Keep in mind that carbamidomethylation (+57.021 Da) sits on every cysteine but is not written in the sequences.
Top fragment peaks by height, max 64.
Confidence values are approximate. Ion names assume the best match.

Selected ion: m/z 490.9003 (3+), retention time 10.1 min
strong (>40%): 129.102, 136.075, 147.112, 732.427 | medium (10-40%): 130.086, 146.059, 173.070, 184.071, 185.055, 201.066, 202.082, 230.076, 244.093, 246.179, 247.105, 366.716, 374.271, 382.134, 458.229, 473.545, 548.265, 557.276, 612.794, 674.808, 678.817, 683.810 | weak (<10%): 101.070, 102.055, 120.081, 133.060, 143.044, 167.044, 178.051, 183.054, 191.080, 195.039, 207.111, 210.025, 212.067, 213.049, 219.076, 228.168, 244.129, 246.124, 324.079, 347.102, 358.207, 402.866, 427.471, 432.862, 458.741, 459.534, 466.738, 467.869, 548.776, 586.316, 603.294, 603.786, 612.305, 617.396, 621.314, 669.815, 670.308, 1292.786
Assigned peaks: 147.112 -> y1, 246.179 -> y2, 374.271 -> y3, 617.396 -> y5, 732.427 -> y6, 366.716 -> y6^2, 557.276 -> y8^2, 621.314 -> y9^2, 678.817 -> y10^2, 230.076 -> b2, 129.102 -> y1-H2O, 130.086 -> y1-NH3, 228.168 -> y2-H2O, 358.207 -> y6-NH3^2, 466.738 -> y7-H2O^2, 548.776 -> y8-NH3^2, 612.305 -> y9-H2O^2, 612.794 -> y9-NH3^2, 669.815 -> y10-H2O^2, 670.308 -> y10-NH3^2, 212.067 -> b2-H2O, 213.049 -> b2-NH3, 202.082 -> a2, 244.093 -> internal-DQ, 244.129 -> internal-DK, 101.070 -> imm(Q), 136.075 -> imm(Y)
Putative peptide: NDQYW(+31.99)DKDKVK, strong, 90%
Mods: dioxidation on W5
Elemental formula: C64H95N17O23
Precursor error: +0.3 ppm
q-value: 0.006
Taxon: Bacillus subtilis
Measured neutral mass: 1469.679 Da
Stretches of unproven order: Y4-W5, K7-D8

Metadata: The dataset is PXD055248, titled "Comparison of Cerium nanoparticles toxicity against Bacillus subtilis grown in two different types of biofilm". Species of origin: Bacillus subtilis. The study compares the proteome of Bacillus subtilis grown in two biofilm modes, pellicle biofilm and swarming, and the bacterial response to cerium oxide and SiO2 nanoparticles at high and low concentrations in each mode. Shotgun proteomics was used to find differences linked to growth mode, such as sporulation, and to nanoparticle exposure, such as iron homeostasis. Recorded for this sample: strain: NCIB3610. The digest was prepared with trypsin. Instrument for these spectra: Q Exactive.